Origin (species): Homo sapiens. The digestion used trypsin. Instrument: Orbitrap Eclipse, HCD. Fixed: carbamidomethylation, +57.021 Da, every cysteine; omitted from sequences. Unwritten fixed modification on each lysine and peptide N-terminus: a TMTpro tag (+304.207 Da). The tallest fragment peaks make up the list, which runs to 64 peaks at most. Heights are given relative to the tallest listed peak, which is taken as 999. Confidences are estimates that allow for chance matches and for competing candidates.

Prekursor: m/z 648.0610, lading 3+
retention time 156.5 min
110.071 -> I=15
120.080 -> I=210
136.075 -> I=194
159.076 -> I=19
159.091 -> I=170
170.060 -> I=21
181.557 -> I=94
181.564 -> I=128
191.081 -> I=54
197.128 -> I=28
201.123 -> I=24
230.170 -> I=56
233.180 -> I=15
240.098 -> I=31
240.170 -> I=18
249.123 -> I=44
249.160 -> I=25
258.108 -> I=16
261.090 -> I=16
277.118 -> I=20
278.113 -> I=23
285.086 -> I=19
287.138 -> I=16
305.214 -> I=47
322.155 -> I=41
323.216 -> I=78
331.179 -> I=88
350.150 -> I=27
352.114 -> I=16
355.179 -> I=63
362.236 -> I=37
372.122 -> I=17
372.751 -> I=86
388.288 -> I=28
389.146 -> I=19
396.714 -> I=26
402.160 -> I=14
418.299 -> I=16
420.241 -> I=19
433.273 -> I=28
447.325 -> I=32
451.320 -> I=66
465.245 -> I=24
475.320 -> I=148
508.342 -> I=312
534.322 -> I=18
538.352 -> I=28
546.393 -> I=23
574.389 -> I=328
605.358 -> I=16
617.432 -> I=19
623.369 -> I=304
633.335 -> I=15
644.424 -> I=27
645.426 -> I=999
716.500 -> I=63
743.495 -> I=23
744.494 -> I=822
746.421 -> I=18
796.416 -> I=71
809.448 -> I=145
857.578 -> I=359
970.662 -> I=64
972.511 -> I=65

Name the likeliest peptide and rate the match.
GLVAVLLYWDGK
Confidence in the match: almost certain, 99%

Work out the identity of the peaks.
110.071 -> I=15 none
120.080 -> I=210 none
136.075 -> I=194 immonium Y
159.076 -> I=19 none
159.091 -> I=170 immonium W
170.060 -> I=21 none
181.557 -> I=94 none
181.564 -> I=128 none
191.081 -> I=54 none
197.128 -> I=28 none
201.123 -> I=24 none
230.170 -> I=56 none
233.180 -> I=15 none
240.098 -> I=31 none
240.170 -> I=18 none
249.123 -> I=44 none
249.160 -> I=25 none
258.108 -> I=16 none
261.090 -> I=16 none
277.118 -> I=20 none
278.113 -> I=23 none
285.086 -> I=19 none
287.138 -> I=16 none
305.214 -> I=47 tag ion
322.155 -> I=41 YW-CO internal
323.216 -> I=78 none
331.179 -> I=88 none
350.150 -> I=27 YW internal
352.114 -> I=16 none
355.179 -> I=63 none
362.236 -> I=37 b1+
372.122 -> I=17 none
372.751 -> I=86 none
388.288 -> I=28 none
389.146 -> I=19 none
396.714 -> I=26 y4-NH3++
402.160 -> I=14 none
418.299 -> I=16 none
420.241 -> I=19 none
433.273 -> I=28 none
447.325 -> I=32 a2+
451.320 -> I=66 y1+
465.245 -> I=24 none
475.320 -> I=148 b2+
508.342 -> I=312 y2+
534.322 -> I=18 none
538.352 -> I=28 none
546.393 -> I=23 a3+
574.389 -> I=328 b3+
605.358 -> I=16 y3-H2O+
617.432 -> I=19 a4+
623.369 -> I=304 y3+
633.335 -> I=15 none
644.424 -> I=27 none
645.426 -> I=999 b4+
716.500 -> I=63 a5+
743.495 -> I=23 none
744.494 -> I=822 b5+
746.421 -> I=18 none
796.416 -> I=71 none
809.448 -> I=145 y4+
857.578 -> I=359 b6+
970.662 -> I=64 b7+
972.511 -> I=65 y5+

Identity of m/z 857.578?
What appears at m/z 857.578 is b6+, namely the first 6 residues (GLVAVL), charge 1+.